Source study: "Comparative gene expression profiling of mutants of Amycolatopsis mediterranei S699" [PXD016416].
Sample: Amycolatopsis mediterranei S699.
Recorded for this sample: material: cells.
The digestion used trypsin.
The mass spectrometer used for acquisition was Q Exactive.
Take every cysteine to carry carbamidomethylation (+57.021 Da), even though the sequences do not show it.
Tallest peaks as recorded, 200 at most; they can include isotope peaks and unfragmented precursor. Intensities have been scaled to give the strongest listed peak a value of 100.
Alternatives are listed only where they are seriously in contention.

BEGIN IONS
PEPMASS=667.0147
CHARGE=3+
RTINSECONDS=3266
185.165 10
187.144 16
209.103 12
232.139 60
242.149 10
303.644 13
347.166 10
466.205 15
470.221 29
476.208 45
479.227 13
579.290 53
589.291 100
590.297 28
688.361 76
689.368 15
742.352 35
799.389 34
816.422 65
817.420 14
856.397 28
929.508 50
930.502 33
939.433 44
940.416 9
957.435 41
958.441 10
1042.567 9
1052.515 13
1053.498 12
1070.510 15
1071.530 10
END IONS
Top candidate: AHQEIYNTLLQVLEDGR (almost certain)
Mods: none
Elemental formula: C87H139N25O29
Share of listed intensity explained: 91%
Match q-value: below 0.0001
Protein: ATP-dependent Clp protease ATP-binding subunit ClpC (RAM_44790, A0A9R0P745)
Residues: 607-623
Measured neutral mass: 1998.022 Da
Residues the ladder does not order: A1-H2, Q3-E4, G16-R17
Peaks accounted for: [(589.291, "y5"), (688.361, "y6"), (816.422, "y7"), (232.139, "y2"), (579.290, "b5"), (929.508, "y8"), (476.208, "y4"), (939.433, "b8-H2O"), (957.435, "b8"), (742.352, "b6"), (799.389, "y7-NH3"), (470.221, "b8-H2O(2+)"), (590.297, "y5 M+1"), (856.397, "b7"), (689.368, "y6 M+1"), (466.205, "b4"), (1070.510, "b9"), (817.420, "y7 M+1"), (1052.515, "b9-H2O"), (479.227, "b8(2+)"), (209.103, "b2"), (1053.498, "b9-NH3"), (242.149, "LQ internal"), (347.166, "y3"), (958.441, "b8 M+1"), (1042.567, "y9"), (940.416, "b8-NH3")]